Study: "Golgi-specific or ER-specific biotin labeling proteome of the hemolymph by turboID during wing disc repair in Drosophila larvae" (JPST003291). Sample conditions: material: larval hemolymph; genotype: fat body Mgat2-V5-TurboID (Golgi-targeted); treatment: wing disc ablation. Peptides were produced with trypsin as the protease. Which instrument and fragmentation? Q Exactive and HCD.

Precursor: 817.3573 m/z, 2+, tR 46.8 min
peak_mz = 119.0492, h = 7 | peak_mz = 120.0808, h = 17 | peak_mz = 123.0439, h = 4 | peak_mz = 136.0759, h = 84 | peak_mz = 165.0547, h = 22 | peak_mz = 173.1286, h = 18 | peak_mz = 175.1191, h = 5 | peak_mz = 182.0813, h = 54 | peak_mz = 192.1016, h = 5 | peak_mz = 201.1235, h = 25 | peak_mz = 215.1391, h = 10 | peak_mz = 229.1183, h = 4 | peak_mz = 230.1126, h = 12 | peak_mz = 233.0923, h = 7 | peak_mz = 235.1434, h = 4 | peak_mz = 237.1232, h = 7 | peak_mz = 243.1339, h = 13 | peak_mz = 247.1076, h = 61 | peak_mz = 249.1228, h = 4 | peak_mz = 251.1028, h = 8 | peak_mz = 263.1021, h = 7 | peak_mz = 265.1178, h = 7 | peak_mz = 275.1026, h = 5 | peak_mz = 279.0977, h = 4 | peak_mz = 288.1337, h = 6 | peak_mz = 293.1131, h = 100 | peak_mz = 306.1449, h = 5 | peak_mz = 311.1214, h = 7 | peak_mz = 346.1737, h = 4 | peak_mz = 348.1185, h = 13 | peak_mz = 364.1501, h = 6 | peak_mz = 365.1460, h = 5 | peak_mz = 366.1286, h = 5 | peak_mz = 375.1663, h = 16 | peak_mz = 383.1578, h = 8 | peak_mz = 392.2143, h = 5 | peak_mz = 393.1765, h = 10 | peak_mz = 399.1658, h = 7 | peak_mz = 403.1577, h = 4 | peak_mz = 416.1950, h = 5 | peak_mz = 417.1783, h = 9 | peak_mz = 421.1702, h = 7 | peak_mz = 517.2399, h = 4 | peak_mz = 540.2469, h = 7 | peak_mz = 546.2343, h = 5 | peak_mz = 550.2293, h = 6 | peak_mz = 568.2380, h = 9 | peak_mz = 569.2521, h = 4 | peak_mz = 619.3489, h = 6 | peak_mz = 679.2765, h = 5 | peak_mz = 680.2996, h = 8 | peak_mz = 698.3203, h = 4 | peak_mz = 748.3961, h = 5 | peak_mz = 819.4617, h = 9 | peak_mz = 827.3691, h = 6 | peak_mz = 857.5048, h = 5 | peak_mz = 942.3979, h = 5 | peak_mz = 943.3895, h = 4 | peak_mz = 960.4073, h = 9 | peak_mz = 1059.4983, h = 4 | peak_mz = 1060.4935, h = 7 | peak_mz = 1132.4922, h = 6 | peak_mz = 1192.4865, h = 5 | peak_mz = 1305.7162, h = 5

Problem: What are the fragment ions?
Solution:
182.0813  y1 +Y
311.1214  y2 +E
265.1178  b2 +YT
393.1765  b3 +Q
540.2469  b4 +F
698.3203  b6 +GT
960.4073  b8 +FD
293.1131  y2-18
247.1076  b2-18
375.1663  b3-18
680.2996  b6-18
827.3691  b7-18
942.3979  b8-18
943.3895  b8-17
1192.4865  b10-18
237.1232  a2
173.1286  internal SI-28
201.1235  internal SI
215.1391  internal IE-28
230.1126  internal TQ
233.0923  internal YS-18
243.1339  internal IE
249.1228  internal TF
251.1028  internal YS
263.1021  internal FD
279.0977  internal DY
288.1337  internal FGT-18
306.1449  internal FGT
348.1185  internal DYS-18
364.1501  internal TFD
366.1286  internal DYS
421.1702  internal GTFD
120.0808  Imm-F
136.0759  Imm-Y

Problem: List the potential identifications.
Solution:
1. YTQFGTFDYSIEY | 99%

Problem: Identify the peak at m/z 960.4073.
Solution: That's b8 at m/z 960.4073, in other words the first 8 residues (YTQFGTFD), charge 1+.

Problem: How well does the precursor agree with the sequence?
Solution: The calculated m/z comes out at 817.3565, for an error of +1.0 ppm.